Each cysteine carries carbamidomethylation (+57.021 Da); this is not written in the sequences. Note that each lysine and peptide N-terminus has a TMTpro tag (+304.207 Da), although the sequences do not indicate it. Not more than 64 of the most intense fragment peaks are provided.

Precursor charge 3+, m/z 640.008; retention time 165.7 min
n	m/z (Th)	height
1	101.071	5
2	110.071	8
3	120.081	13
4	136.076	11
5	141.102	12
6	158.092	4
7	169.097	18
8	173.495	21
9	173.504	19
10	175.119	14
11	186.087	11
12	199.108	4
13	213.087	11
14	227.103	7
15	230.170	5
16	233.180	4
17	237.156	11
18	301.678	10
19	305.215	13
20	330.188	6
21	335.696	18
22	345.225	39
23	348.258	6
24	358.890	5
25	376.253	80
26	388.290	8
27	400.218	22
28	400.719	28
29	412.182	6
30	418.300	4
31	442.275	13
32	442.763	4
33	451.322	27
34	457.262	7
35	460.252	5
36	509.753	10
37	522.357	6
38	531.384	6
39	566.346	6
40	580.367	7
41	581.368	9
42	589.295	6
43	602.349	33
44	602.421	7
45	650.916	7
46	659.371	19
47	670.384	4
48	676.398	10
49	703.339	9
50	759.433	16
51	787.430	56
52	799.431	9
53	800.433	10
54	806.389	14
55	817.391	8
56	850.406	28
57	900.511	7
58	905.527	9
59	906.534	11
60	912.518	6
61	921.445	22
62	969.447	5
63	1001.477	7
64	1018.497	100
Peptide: APEGQLPAFNEDGLR
How sure: near certain, 99%
Matched intensity: 59%
Backbone bonds with an ion: 12 of 14
Source protein: DNA replication complex GINS protein PSF1 (Gins1, Q9CZ15)
Location: 16-30
Residues whose order the peaks leave open: P2-E3, G13-L14
Peak annotations: [(175.12, "y1+"), (345.23, "y3+"), (460.25, "y4+"), (589.30, "y5+"), (703.34, "y6+"), (850.41, "y7+"), (921.45, "y8+"), (1018.50, "y9+"), (509.75, "y9++"), (376.25, "b1+"), (602.35, "b3+"), (659.37, "b4+"), (787.43, "b5+"), (900.51, "b6+"), (158.09, "y1-NH3+"), (1001.48, "y9-NH3+"), (348.26, "a1+"), (759.43, "a5+"), (141.10, "int(PA-CO)"), (169.10, "int(PA)"), (186.09, "int(GQ)"), (199.11, "int(PE-CO)"), (227.10, "int(PE)"), (412.18, "int(PEGQ)"), (101.07, "immonium Q"), (120.08, "immonium F"), (305.22, "tag ion")]
Looks chimeric with: HIDEIVPDIEK (3+, m/z 639.37): y1+ 451.32, y2+ 580.37, b3+ 670.38, b4+ 799.43, y5+ 905.53, b5+ 912.52

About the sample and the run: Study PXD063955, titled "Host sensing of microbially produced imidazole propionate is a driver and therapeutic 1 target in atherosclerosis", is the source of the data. This one is from Mus musculus. Proteins were cut into peptides with trypsin. Instrument: Orbitrap Fusion; fragmentation: HCD.